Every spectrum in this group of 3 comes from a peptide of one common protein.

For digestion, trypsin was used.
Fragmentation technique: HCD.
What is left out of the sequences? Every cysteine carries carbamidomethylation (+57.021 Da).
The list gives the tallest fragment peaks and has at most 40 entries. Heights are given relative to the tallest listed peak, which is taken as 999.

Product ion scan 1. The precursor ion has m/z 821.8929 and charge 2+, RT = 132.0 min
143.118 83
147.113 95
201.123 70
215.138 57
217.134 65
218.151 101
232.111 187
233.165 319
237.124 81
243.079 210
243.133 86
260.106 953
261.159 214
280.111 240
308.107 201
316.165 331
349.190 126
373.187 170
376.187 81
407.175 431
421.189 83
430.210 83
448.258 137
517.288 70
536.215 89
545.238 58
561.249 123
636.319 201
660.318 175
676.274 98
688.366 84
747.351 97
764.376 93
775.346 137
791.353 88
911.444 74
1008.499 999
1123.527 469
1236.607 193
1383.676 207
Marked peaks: y1 +K at 147.113, y2 +A at 218.151, y3 +M at 349.190, y4 +V at 448.258, y6 +GM at 636.319, y7 +Q at 764.376, y8 +F at 911.444, y9 +P at 1008.499, y10 +D at 1123.527, y11 +I at 1236.607, y12 +F at 1383.676, b2 +VC at 260.106, b3 +F at 407.175, y2-NH3 at 201.123, y7-NH3 at 747.351, a2 at 232.111, int FI-CO at 233.165, int FI at 261.159, int CF-CO at 280.111, int CF at 308.107, int PFQ at 373.187, int FID at 376.187, int CFI at 421.189, int PFQG at 430.210, int CFID at 536.215, int PFQGM at 561.249, int PFQGMV at 660.318
ID: VCFIDPFQGMVMAK [99%]

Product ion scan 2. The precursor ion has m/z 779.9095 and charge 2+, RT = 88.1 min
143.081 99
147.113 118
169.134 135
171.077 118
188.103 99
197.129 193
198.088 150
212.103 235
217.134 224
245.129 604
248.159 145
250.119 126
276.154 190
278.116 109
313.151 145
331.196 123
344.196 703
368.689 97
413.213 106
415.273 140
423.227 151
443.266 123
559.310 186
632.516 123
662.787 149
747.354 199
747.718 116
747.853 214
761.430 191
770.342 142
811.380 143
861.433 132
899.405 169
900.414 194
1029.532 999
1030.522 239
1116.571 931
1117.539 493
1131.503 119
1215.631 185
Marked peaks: y1 +K at 147.113, y2 +T at 248.159, y5 +PDV at 559.310, y8 +STN at 861.433, y10 +PA at 1029.532, y11 +S at 1116.571, y12 +V at 1215.631, b2 +VP at 197.129, b3 +F at 344.196, b4 +V at 443.266, a2 at 169.134, a4 at 415.273, int NP at 212.103, int PF-CO at 217.134, int PF at 245.129, int TNP at 313.151
ID: VPFVSPASTNPDVTK [99%]

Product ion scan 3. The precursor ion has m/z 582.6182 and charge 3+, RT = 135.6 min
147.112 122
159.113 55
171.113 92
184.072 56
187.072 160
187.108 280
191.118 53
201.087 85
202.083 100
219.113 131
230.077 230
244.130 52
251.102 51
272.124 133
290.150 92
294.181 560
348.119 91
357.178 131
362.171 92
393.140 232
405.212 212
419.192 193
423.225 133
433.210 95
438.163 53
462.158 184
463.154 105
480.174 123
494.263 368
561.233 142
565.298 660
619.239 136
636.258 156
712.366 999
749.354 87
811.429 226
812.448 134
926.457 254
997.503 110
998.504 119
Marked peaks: y1 +K at 147.112, y2 +F at 294.181, y3 +E at 423.225, y4 +A at 494.263, y5 +A at 565.298, y6 +F at 712.366, y7 +V at 811.429, y8 +D at 926.457, y9 +A at 997.503, b2 +ND at 230.077, b3 +Y at 393.140, b4 +S at 480.174, b6 +VG at 636.258, b7 +L at 749.354, y3-H2O at 405.212, b4-H2O at 462.158, b4-NH3 at 463.154, b5-H2O at 561.233, b6-NH3 at 619.239, a2 at 202.083, int SV-CO at 159.113, int GL at 171.113, int AD at 187.072, int SV at 187.108, int FA-CO at 191.118, int AE at 201.087, int FA at 219.113, int SVG at 244.130, int YS at 251.102, int AAE at 272.124, int FAA at 290.150, int GLAD at 357.178, int DVF at 362.171, int FAAE at 419.192, int ADVF at 433.210, y9 M+1 at 998.504
ID: NDYSVGLADVFAAEFK [99%]

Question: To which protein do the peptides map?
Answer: Ethanolamine utilization protein EutJ (B9G79_02545, A0A1Z3N4X3, Bdellovibrio bacteriovorus).

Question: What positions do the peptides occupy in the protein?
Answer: VPFVSPASTNPDVTK (117-131), VCFIDPFQGMVMAK (139-152), NDYSVGLADVFAAEFK (171-186).

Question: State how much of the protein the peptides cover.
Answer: 45 of the 373 residues, or 12%.